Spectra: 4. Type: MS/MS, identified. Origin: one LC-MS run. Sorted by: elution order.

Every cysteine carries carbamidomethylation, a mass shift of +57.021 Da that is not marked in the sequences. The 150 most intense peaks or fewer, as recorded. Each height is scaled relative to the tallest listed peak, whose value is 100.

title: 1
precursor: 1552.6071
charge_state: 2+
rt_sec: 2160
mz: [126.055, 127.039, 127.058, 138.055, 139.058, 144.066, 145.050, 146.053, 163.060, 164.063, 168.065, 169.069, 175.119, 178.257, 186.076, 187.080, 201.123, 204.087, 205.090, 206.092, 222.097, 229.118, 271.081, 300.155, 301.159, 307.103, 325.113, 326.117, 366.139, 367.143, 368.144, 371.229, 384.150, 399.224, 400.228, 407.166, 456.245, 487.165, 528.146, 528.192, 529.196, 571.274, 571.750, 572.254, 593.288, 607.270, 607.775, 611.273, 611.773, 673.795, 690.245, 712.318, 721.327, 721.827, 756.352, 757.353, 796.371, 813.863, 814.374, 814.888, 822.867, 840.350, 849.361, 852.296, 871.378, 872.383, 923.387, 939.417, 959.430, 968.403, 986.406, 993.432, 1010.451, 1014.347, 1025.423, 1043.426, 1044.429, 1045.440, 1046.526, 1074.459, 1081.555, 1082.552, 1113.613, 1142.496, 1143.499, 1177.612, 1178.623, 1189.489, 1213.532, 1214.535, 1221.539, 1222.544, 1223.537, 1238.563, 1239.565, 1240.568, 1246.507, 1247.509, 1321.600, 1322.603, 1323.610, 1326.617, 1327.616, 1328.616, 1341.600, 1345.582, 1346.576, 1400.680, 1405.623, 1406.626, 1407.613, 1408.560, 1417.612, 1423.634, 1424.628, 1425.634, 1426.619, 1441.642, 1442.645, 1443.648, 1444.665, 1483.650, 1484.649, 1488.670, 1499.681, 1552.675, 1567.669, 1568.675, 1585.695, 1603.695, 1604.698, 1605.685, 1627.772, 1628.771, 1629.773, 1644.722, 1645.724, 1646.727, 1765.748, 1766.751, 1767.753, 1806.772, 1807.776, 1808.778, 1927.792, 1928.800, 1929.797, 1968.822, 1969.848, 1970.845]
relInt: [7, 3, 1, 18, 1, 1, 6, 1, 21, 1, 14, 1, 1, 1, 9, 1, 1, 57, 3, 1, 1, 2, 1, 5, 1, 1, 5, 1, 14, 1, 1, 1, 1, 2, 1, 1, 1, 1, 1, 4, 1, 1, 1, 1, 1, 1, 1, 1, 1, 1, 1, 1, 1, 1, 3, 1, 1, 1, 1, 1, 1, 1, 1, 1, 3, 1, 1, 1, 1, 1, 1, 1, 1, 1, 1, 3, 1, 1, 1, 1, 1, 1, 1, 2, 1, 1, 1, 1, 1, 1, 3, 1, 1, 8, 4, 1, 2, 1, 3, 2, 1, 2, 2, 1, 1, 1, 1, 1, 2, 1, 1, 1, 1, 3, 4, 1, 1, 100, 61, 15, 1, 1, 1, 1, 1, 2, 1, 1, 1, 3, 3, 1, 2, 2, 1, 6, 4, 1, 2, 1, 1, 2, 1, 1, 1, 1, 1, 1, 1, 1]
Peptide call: DLAVGDDYTN(+1864.63)R picked at isotope +1
Probability: 90%
Peak identities:
1441.642,Y1
1442.645,Y1 M+1
204.087,HexNAc
138.055,HexNAc fragment
1443.648,Y1 M+2
366.139,HexHexNAc
168.065,HexNAc-2H2O
186.076,HexNAc-H2O
1238.563,Y0
1644.722,Y2
300.155,b3
1645.724,Y2 M+1
528.192,Hex2HexNAc
1239.565,Y0 M+1
205.090,HexNAc M+1
229.118,b2
1806.772,Y3
399.224,b4
367.143,HexHexNAc M+1
144.066,HexNAc fragment
1807.776,Y3 M+1
721.327,Y1 2+
139.058,HexNAc fragment M+1
1646.727,Y2 M+2
201.123,a2
169.069,HexNAc-2H2O M+1
1240.568,Y0 M+2
721.827,Y1 2+ M+1
301.159,b3 M+1
187.080,HexNAc-H2O M+1
1808.778,Y3 M+2
371.229,a4
529.196,Hex2HexNAc M+1
206.092,HexNAc M+2
400.228,b4 M+1
368.144,HexHexNAc M+2

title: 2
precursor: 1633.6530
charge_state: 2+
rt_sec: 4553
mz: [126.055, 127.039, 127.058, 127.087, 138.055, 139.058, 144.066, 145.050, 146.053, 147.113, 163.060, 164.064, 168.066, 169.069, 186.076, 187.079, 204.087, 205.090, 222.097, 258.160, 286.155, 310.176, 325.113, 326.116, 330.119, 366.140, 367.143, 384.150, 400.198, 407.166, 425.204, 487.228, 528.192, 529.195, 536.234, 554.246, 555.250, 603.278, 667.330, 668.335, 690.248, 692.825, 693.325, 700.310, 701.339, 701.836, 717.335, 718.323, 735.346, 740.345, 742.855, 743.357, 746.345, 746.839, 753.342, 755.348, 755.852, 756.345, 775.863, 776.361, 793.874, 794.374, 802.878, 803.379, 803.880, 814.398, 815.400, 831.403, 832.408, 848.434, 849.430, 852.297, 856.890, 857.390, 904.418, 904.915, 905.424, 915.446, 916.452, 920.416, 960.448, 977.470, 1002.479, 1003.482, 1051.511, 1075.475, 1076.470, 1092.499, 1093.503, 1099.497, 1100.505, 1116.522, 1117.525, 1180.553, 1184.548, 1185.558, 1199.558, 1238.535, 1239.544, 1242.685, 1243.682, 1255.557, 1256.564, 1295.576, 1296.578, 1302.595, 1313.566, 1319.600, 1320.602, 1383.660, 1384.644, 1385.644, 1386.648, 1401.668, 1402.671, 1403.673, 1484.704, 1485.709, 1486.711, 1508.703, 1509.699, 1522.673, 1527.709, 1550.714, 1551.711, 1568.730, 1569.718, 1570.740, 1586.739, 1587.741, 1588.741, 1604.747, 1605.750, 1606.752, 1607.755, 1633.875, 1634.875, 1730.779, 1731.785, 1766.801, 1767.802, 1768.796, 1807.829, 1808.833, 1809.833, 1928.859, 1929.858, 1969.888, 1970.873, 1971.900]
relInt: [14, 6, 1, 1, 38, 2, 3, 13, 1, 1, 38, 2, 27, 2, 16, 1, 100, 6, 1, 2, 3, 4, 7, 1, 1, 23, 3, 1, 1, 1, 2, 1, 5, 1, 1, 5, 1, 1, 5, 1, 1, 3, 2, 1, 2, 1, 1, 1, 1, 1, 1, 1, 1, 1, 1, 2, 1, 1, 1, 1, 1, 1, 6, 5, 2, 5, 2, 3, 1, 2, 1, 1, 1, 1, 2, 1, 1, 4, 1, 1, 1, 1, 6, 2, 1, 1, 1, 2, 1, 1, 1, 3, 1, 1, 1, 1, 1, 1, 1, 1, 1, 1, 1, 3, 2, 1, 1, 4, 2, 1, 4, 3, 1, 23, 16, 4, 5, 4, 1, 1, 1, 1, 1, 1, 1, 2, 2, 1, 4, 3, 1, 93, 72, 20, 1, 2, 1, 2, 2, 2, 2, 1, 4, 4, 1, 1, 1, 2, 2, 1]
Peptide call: VWN(+1864.63)STFIEDYK
Probability: 90%
Peak identities:
204.087,HexNAc
1604.747,Y1
1605.750,Y1 M+1
138.055,HexNAc fragment
168.066,HexNAc-2H2O
1401.668,Y0
366.140,HexHexNAc
1606.752,Y1 M+2
186.076,HexNAc-H2O
1402.671,Y0 M+1
802.878,Y1 2+
205.090,HexNAc M+1
1002.479,y8
554.246,y4
803.379,Y1 2+ M+1
528.192,Hex2HexNAc
814.398,y6
667.330,y5
1808.833,Y2 M+1
1807.829,Y2
1403.673,Y0 M+2
915.446,y7
310.176,y2
286.155,b2
144.066,HexNAc fragment
1116.522,y9
831.403,b7-NH3
367.143,HexHexNAc M+1
1003.482,y8 M+1
425.204,y3
904.418,Y2 2+
1092.499,b9
701.339,Y0 2+
815.400,y6 M+1
139.058,HexNAc fragment M+1
1969.888,Y3
258.160,a2
169.069,HexNAc-2H2O M+1
848.434,b7
803.880,Y1 2+ M+2
1809.833,Y2 M+2
1099.497,y9-NH3
718.323,b6-NH3
1117.525,y9 M+1
555.250,y4 M+1
916.452,y7 M+1
904.915,Y2 2+ M+1
735.346,b6
960.448,b8-NH3
717.335,b6-H2O
1075.475,b9-NH3
668.335,y5 M+1
701.836,Y0 2+ M+1
1093.503,b9 M+1
832.408,b7-NH3 M+1
529.195,Hex2HexNAc M+1
1607.755,Y1 M+3
187.079,HexNAc-H2O M+1
849.430,b7 M+1
1100.505,y9-NH3 M+1
536.234,y4-H2O
1076.470,b9-NH3 M+1
905.424,Y2 2+ M+2

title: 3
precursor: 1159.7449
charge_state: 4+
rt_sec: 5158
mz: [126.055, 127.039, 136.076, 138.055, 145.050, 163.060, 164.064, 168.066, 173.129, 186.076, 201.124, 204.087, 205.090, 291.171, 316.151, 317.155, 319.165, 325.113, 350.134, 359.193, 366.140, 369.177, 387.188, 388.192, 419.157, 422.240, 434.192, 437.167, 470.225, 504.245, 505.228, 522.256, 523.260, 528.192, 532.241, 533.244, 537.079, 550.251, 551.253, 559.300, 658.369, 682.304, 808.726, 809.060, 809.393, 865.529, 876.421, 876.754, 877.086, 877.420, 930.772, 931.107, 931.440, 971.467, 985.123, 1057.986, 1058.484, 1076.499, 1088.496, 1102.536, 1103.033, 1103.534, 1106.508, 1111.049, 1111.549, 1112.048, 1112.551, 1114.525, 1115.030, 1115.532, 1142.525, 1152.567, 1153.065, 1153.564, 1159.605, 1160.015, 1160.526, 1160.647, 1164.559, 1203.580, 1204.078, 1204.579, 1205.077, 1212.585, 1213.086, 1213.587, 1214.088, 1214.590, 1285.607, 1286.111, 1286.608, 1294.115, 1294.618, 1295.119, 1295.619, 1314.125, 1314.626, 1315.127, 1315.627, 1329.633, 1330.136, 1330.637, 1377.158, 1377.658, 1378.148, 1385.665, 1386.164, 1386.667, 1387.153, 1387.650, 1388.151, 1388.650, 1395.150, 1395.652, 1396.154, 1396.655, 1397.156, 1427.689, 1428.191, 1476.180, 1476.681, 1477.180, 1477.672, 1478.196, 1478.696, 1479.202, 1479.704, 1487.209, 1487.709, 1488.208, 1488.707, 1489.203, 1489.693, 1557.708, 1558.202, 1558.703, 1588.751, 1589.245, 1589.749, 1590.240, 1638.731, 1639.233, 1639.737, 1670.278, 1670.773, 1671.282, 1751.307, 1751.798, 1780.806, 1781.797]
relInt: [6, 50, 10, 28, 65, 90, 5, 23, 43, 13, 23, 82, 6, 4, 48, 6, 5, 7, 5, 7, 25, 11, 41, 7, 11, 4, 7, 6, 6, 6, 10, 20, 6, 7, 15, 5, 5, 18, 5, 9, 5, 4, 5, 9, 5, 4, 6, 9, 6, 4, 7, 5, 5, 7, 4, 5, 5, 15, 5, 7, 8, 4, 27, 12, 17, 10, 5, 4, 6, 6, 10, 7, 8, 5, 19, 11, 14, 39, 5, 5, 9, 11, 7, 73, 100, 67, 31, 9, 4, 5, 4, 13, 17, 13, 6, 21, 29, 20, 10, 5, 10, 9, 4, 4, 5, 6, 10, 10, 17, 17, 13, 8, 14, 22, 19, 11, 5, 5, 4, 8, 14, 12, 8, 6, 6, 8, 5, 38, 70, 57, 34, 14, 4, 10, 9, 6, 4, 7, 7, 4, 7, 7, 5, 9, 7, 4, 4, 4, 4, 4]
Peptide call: SLDAYPVLNQAQAMEN(+1864.63)HTEVHFQK picked at isotope +1
Probability: 90%
Peak identities:
204.087,HexNAc
1487.709,Y1 2+ M+1
1488.208,Y1 2+ M+2
316.151,b3
173.129,a2
387.188,b4
1487.209,Y1 2+
1488.707,Y1 2+ M+3
138.055,HexNAc fragment
366.140,HexHexNAc
168.066,HexNAc-2H2O
201.124,b2
522.256,a5
550.251,b5
1111.549,y19 2+ M+1
532.241,b5-H2O
186.076,HexNAc-H2O
1111.049,y19 2+
369.177,b4-H2O
1386.164,Y0 2+ M+1
136.076,imm. Y
1112.048,y19 2+ M+2
1386.667,Y0 2+ M+2
559.300,y4
1103.033,y19-NH3 2+ M+1
359.193,a4
528.192,Hex2HexNAc
1589.749,Y2 2+ M+2
1102.536,y19-NH3 2+
388.192,b4 M+1
1589.245,Y2 2+ M+1
317.155,b3 M+1
205.090,HexNAc M+1
1385.665,Y0 2+
523.260,a5 M+1
551.253,b5 M+1
350.134,internal DAY
1286.111,y22 2+ M+1
658.369,y5
1112.551,y19 2+ M+3
533.244,b5-H2O M+1
1285.607,y22 2+
1590.240,Y2 2+ M+3
1781.797,y15-NH3 M+1
1286.608,y22 2+ M+2
1103.534,y19-NH3 2+ M+2
1588.751,Y2 2+
422.240,y3
1780.806,y15-NH3

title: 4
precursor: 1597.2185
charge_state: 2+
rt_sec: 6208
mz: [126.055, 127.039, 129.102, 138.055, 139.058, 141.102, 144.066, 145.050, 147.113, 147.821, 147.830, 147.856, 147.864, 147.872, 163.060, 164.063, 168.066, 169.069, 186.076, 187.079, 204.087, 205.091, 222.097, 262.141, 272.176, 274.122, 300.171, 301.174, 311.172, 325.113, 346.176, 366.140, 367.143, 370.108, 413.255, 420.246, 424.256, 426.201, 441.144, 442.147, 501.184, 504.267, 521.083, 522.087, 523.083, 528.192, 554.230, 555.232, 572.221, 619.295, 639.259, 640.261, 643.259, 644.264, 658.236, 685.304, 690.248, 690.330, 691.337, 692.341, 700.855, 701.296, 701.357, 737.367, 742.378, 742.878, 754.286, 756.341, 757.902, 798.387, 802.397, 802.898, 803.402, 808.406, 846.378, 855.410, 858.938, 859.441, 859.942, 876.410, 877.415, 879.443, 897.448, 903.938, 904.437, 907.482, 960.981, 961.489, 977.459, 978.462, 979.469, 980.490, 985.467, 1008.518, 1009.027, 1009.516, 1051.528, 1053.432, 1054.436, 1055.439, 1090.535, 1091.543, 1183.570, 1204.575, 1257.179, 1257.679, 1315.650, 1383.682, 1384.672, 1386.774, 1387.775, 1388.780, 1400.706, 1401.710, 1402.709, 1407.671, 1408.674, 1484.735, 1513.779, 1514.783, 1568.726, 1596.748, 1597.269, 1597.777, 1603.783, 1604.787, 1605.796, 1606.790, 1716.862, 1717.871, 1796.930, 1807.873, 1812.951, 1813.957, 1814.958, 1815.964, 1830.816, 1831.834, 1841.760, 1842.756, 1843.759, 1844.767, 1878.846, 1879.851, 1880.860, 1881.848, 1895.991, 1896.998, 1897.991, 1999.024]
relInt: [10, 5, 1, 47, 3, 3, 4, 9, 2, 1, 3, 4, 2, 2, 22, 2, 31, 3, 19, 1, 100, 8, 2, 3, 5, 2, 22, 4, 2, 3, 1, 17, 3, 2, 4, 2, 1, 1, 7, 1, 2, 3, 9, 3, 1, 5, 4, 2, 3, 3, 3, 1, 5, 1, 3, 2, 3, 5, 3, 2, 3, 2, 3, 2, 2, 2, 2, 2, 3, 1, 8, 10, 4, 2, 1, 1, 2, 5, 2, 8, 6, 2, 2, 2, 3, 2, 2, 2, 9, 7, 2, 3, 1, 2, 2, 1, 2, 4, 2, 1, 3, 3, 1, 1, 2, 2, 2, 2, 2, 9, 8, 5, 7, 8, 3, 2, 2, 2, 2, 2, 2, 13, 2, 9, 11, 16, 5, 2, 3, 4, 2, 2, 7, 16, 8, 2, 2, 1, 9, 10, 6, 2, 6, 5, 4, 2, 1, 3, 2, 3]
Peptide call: LWLPVN(+1378.48)LTWADLEDK picked at isotope +2
Probability: 90%
Peak identities:
204.087,HexNAc
138.055,HexNAc fragment
168.066,HexNAc-2H2O
300.171,b2
186.076,HexNAc-H2O
366.140,HexHexNAc
1813.957,Y0 M+1
977.459,y8
1401.710,y12 M+1
205.091,HexNAc M+1
1814.958,Y0 M+2
876.410,y7
1400.706,y12
1812.951,Y0
978.462,y8 M+1
877.415,y7 M+1
272.176,a2
528.192,Hex2HexNAc
690.330,y6
144.066,HexNAc fragment
413.255,b3
301.174,b2 M+1
1090.535,y9
1402.709,y12 M+2
139.058,HexNAc fragment M+1
169.069,HexNAc-2H2O M+1
367.143,HexHexNAc M+1
504.267,y4
262.141,y2
700.855,y12 2+
701.357,y12 2+ M+1
691.337,y6 M+1
619.295,y5
1091.543,y9 M+1
1383.682,y12-NH3
1513.779,y13
311.172,internal PVN
1008.518,Y1 2+
1815.964,Y0 M+3
1514.783,y13 M+1
1009.027,Y1 2+ M+1
979.469,y8 M+2
692.341,y6 M+2
147.113,y1
424.256,internal LPVN
187.079,HexNAc-H2O M+1
129.102,y1-H2O

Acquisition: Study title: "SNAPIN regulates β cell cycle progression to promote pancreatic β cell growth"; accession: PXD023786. Taxon: Mus musculus. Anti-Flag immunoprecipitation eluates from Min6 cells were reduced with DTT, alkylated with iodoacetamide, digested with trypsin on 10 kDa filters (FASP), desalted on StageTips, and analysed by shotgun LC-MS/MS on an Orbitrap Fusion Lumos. Experimental condition: strain: Min6; material: pancreatic beta cell line cells; treatment: anti-Flag pull-down; extract: Flag immunoprecipitation eluate. For digestion, trypsin was used. Fragmentation by HCD; spectra measured on Orbitrap Fusion Lumos.